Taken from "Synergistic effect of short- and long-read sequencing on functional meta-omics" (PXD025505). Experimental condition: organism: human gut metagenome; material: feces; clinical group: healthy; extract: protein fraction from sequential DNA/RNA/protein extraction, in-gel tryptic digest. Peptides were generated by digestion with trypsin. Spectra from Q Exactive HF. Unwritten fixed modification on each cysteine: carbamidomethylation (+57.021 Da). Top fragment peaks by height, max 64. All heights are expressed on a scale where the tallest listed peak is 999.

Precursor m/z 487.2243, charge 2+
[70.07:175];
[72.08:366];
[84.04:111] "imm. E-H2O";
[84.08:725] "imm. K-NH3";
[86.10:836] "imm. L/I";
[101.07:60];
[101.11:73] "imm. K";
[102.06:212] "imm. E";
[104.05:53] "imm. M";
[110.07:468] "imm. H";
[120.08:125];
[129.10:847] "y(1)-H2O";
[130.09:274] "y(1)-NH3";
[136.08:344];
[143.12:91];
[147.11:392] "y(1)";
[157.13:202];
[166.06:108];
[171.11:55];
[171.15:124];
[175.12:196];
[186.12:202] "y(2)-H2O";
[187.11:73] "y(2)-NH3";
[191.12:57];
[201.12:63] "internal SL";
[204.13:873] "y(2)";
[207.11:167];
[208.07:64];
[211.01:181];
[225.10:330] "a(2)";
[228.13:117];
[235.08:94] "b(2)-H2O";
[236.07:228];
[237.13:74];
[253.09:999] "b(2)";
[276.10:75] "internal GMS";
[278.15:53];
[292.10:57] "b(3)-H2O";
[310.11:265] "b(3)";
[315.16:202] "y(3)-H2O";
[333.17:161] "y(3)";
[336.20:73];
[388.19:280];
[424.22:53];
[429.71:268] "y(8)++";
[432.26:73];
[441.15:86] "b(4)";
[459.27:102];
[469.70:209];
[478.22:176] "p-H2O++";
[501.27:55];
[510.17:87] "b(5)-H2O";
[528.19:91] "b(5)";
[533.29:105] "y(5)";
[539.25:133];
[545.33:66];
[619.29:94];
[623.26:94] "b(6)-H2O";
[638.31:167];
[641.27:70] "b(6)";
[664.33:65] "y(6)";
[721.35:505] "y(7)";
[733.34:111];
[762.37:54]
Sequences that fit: {"DHGMSLEGK": "99%"}
Mods: none | Chemical formula: C39H64N12O15S | Calculated mass: 972.4335 Da | Mass error: +0.6 ppm | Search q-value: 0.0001 | Order not fixed by the main ion series: none